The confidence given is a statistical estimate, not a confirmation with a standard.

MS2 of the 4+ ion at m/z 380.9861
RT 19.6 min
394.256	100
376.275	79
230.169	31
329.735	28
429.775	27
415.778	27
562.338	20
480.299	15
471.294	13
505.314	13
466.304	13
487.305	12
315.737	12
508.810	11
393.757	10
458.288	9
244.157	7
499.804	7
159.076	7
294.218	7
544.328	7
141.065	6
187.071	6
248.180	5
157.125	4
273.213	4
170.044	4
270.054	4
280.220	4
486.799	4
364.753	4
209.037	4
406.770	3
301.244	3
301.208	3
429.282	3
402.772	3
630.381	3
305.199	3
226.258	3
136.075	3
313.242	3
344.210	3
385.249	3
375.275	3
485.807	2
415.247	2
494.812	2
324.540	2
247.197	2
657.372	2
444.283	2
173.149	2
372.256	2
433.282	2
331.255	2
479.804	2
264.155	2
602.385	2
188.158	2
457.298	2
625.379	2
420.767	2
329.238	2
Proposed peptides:
  [TMT6plex]-K[TMT6plex]AEATGEK[TMT6plex] (0.99)
Modified residues: a TMT 6/10/11-plex tag on the N-terminus, a TMT 6/10/11-plex tag on K1 and a TMT 6/10/11-plex tag on K8
Formula: C58[13C]12H120N13[15N]3O20
Calculated mass: 1519.9178 Da
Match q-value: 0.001
Protein match: High mobility group protein HMGI-C (HMGA2, P52926)
Protein positions: 67-74
Species: Homo sapiens
Stretches of unproven order: none
Explained peaks:
394.256	100 [b3(2+)]
376.275	79 [y1]
230.169	31 [whole tag]
329.735	28 [b2(2+)]
429.775	27 [b4(2+)]
415.778	27 [none]
562.338	20 [y3]
480.299	15 [b5(2+)]
471.294	13 [b5-H2O(2+)]
505.314	13 [y2]
466.304	13 [none]
487.305	12 [y2-H2O]
315.737	12 [none]
508.810	11 [b6(2+)]
393.757	10 [none]
458.288	9 [none]
244.157	7 [y2-H2O(2+)]
499.804	7 [b6-H2O(2+)]
159.076	7 [int(TG)]
294.218	7 [b1(2+)]
544.328	7 [y3-H2O]
141.065	6 [int(TG-H2O)]
187.071	6 [int(GE)]
248.180	5 [none]
157.125	4 [none]
273.213	4 [none]
170.044	4 [none]
270.054	4 [none]
280.220	4 [none]
486.799	4 [none]
364.753	4 [none]
209.037	4 [none]
406.770	3 [none]
301.244	3 [none]
301.208	3 [none]
429.282	3 [none]
402.772	3 [none]
630.381	3 [none]
305.199	3 [none]
226.258	3 [none]
136.075	3 [none]
313.242	3 [none]
344.210	3 [none]
385.249	3 [b3-H2O(2+)]
375.275	3 [none]
485.807	2 [none]
415.247	2 [none]
494.812	2 [none]
324.540	2 [none]
247.197	2 [none]
657.372	2 [none]
444.283	2 [none]
173.149	2 [none]
372.256	2 [none]
433.282	2 [none]
331.255	2 [none]
479.804	2 [none]
264.155	2 [none]
602.385	2 [none]
188.158	2 [none]
457.298	2 [none]
625.379	2 [none]
420.767	2 [b4-H2O(2+)]
329.238	2 [none]

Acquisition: This one is from Homo sapiens. The sample was digested using trypsin. Setup: Orbitrap Fusion, HCD.